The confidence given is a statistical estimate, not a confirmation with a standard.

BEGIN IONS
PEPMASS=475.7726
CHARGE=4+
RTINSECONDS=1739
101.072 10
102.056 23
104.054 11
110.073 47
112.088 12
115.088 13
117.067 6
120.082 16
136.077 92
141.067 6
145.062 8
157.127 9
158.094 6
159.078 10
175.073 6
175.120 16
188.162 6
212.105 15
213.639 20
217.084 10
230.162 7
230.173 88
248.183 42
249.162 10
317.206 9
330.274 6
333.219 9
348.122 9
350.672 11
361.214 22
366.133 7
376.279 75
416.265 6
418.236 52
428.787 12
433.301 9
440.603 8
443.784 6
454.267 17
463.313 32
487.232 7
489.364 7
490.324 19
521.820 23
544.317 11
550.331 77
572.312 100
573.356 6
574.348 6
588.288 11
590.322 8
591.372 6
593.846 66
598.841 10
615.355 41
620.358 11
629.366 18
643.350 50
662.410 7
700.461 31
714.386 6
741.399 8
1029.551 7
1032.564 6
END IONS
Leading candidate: [TMT6plex]-MGPGAASGGERPNLK[TMT6plex] - 0.99
PTMs: a TMT 6/10/11-plex tag on the N-terminus and a TMT 6/10/11-plex tag on K15 | Formula: C75[13C]8H140N22[15N]2O24S | Calculated monoisotopic mass: 1899.0402 Da | Bonds covered: 11 of 14 | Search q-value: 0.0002 | From protein: Ras-related protein Rab-1B (Rab1b, Q9D1G1) | Residues: 173-187 | Precursor neutral mass: 1899.061 Da | Order not fixed by the main ion series: P3-G4, G9-E10, P12-N13
Assignments: 102.056 is imm(E); 104.054 is imm(M); 112.088 is imm(R-17); 117.067 is SG-28 internal; 141.067 is AS-18 internal; 145.062 is SG internal; 159.078 is AS internal; 212.105 is PN internal; 230.173 is intact tag; 333.219 is a1; 361.214 is b1; 376.279 is y1; 418.236 is b2; 428.787 is y5^2; 489.364 is y2; 521.820 is y7^2; 544.317 is a4; 550.331 is y8^2; 572.312 is b4; 593.846 is y9^2; 615.355 is a5; 620.358 is y10-18^2; 629.366 is y10^2; 643.350 is b5; 700.461 is y4; 714.386 is b6

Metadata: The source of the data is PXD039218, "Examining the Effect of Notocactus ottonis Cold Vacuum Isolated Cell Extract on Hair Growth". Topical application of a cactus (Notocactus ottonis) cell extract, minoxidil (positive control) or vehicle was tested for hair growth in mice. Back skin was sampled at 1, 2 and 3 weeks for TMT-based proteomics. Skin proteins extracted, FASP trypsin digestion, TMT 10-plex labelling, basic pH reversed-phase stage-tip fractionation into 12 fractions, LC-MS/MS on Q Exactive. Conditions of this sample: organism: Mus musculus; material: skin; treatment: vehicle (propylene glycol, ethanol, water); time: 1 week; fraction: 4. Proteolysis: trypsin. Mass spectrometer: Q Exactive. Fragmentation method: HCD.